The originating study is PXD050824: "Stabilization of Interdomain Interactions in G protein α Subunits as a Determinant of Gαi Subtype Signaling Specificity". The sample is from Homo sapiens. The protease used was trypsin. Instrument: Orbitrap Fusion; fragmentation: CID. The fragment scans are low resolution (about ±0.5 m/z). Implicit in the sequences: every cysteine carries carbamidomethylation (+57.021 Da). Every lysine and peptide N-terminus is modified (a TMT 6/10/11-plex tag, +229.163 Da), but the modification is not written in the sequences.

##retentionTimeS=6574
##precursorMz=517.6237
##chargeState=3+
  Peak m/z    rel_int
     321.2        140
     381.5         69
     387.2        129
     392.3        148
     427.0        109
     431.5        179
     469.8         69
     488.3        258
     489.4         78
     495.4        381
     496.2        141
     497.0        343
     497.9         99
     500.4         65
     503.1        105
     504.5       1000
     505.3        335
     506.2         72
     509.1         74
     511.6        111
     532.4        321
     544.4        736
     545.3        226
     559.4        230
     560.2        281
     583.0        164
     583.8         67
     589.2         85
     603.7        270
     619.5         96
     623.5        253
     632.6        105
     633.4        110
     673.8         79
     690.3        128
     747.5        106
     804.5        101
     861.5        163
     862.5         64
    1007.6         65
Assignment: QSVPYGMATVIR [0.99]
Monoisotopic mass: 1549.8489 Da
Precursor mass error: +0.2 ppm
Bond coverage: 8 of 11
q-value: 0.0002
Source protein: Junctophilin-1 (JPH1, Q9HDC5)
Location: 145-156
Marked peaks:
321.2 → b_4^2
387.2 → y_3
431.5 → b_6^2
488.3 → y_4
489.4 → y_4 iso1
495.4 → y_9-H2O^2
497.0 → b_7^2
504.5 → y_9^2
532.4 → b_8^2
544.4 → b_3
545.3 → b_3 iso1
559.4 → y_5
583.0 → b_9^2
623.5 → b_10-H2O^2 or b_4-H2O
632.6 → b_10^2
690.3 → y_6
747.5 → y_7
804.5 → b_5
861.5 → b_6
862.5 → b_6 iso1
1007.6 → y_9